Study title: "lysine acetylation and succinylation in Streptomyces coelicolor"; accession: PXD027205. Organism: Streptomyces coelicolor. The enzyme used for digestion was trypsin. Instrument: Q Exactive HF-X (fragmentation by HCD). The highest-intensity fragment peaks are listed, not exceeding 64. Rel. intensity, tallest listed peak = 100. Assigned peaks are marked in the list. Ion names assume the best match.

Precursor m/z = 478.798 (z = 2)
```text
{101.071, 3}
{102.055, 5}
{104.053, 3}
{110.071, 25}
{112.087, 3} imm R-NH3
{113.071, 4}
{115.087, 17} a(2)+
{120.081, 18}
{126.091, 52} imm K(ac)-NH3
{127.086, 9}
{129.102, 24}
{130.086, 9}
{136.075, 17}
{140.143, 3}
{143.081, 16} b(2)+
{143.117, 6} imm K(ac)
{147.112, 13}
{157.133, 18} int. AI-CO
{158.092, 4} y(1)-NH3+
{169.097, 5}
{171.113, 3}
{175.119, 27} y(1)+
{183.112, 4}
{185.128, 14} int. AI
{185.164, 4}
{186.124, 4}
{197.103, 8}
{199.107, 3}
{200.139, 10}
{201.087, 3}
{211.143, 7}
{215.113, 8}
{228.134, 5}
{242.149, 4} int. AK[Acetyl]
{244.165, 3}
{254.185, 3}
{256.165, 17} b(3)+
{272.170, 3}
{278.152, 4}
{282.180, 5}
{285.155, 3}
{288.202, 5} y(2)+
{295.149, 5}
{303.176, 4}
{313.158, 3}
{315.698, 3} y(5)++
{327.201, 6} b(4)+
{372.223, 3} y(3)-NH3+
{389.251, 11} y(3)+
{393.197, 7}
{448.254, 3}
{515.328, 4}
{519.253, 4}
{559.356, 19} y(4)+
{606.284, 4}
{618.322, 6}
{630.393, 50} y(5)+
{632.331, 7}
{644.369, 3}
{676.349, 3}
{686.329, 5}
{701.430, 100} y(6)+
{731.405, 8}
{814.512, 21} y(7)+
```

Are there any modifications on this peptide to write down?
Yes. Modification(s): acetylation on K6.

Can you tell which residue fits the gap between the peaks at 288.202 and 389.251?
Observed difference: 101.049. Matching residue: threonine (T). Residue mass: 101.048.

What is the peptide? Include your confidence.
AAIAAK[Acetyl]TLR, 0.99

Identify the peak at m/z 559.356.
It is y(4)+ at m/z 559.356: the last 4 residues (KTLR), charge 1+.

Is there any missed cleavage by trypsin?
Count: 0.

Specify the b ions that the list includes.
b2, b3 and b4.

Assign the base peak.
m/z 701.430 corresponds to y(6)+, i.e. the last 6 residues (AAKTLR), charge 1+.